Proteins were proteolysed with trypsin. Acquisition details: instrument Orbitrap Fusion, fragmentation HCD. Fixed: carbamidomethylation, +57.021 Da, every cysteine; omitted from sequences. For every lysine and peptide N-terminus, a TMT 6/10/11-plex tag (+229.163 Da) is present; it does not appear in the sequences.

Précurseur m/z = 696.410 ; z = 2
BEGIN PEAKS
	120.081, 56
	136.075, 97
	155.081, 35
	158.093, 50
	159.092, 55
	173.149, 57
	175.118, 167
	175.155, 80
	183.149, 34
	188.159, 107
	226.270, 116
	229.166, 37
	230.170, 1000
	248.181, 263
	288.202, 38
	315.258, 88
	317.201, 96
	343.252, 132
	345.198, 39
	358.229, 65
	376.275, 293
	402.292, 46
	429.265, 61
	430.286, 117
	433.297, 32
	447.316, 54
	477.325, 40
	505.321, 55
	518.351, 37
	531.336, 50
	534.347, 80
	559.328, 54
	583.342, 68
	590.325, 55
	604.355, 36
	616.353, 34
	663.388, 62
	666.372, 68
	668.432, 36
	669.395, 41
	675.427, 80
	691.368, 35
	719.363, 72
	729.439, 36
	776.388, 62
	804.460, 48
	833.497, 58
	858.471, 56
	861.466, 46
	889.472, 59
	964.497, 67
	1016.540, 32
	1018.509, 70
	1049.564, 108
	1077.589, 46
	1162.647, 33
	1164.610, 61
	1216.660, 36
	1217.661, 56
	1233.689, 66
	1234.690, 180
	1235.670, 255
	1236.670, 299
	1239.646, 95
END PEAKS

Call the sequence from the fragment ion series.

Neutral precursor mass: 1390.805 Da, from m/z 696.410 at charge 2+.

y ladder (C-terminus first), start = water + proton (19.018):
y1 376.275: +357.257 = K(+229.16)
y2 477.325: +101.050 = T
y3 534.347: +57.022 = G
y4 663.388: +129.041 = E
y6 833.497: +170.109 = possibly A + V, or G + L/I (order not shown)
y8 1049.564: +216.067 = possibly D + T, or E + S (order not shown)
Last y ion to MH+: 342.25 = L/I with the terminal +229.16

Starting from a proton (1.007), the b series reads from the N-terminus:
b1 343.252: +342.245 = L/I with the terminal +229.16
b2 430.286: +87.034 = S
b3 559.328: +129.042 = E
b4 616.353: +57.025 = G
b5 729.439: +113.086 = L/I
b6 858.471: +129.032 = E
b8 1016.540: +158.069 = possibly A + S, or G + T (order not shown)
Step from the final b ion to the whole peptide (MH+ - H2O): 357.26 = K(+229.16)

Record: peptide LSEGLEGTK, matched; mass 1390.807 Da, calculated. These steps cannot tell L from I.

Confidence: very high, 99%
Identified fragments: 230.17 (whole tag), 376.28 (y1), 343.25 (b1), 430.29 (b2), 1049.56 (y8), 315.26 (a1), 534.35 (y3), 663.39 (y4), 833.50 (y6), 858.47 (b6), 559.33 (b3), 531.34 (a3), 402.29 (a2), 477.33 (y2), 729.44 (b5), 616.35 (b4), 1016.54 (b8)